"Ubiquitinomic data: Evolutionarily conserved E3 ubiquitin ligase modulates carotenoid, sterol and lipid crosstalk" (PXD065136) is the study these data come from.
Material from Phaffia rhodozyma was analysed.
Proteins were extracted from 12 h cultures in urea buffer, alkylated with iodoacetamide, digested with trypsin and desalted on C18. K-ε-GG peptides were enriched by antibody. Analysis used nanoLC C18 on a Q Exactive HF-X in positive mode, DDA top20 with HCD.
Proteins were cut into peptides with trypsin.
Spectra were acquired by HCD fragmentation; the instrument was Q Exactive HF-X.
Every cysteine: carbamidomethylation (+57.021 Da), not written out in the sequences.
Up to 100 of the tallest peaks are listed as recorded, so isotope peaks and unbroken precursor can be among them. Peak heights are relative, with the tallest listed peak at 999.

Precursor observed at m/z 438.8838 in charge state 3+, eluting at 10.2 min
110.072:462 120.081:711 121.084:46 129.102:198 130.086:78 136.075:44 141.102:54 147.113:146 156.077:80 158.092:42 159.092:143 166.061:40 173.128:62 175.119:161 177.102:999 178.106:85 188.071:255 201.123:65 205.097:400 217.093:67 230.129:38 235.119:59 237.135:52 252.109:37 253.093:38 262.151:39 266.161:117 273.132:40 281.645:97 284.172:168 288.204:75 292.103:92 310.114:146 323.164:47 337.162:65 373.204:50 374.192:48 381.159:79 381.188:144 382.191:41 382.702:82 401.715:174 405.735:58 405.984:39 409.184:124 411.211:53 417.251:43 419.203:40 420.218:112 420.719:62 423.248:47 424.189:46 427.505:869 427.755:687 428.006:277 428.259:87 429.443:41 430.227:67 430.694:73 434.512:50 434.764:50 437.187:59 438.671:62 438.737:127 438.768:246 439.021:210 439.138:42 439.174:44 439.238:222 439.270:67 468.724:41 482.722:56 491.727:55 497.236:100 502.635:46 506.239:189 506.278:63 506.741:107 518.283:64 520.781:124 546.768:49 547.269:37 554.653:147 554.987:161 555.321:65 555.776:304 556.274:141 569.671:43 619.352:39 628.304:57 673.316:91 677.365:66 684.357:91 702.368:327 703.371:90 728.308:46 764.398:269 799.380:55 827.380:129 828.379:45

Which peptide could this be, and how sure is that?
GFVGDHPSPHHK [99%]

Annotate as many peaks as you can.
177.102: a2; 120.081: Imm-F; 110.072: Imm-H; 205.097: b2; 702.368: y6; 555.776: y10(2+); 129.102: y1-18; 506.239: y9(2+); 284.172: y2; 147.113: y1; 310.114: GDH internal; 556.274: y10(2+) M+1; 409.184: VGDH internal; 266.161: y2-18; 420.218: y7(2+); 506.741: y9(2+) M+1; 497.236: y9-18(2+); 684.357: y6-18; 703.371: y6 M+1; 178.106: a2 M+1; 130.086: y1-17; 518.283: y4; 420.719: y7(2+) M+1; 411.211: y7-18(2+); 546.768: y10-18(2+); 121.084: Imm-F M+1; 468.724: y8-18(2+); 419.203: HPSP internal; 547.269: y10-18(2+) M+1

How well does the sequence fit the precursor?
The error is +2.3 ppm relative to the theoretical m/z of 438.8828.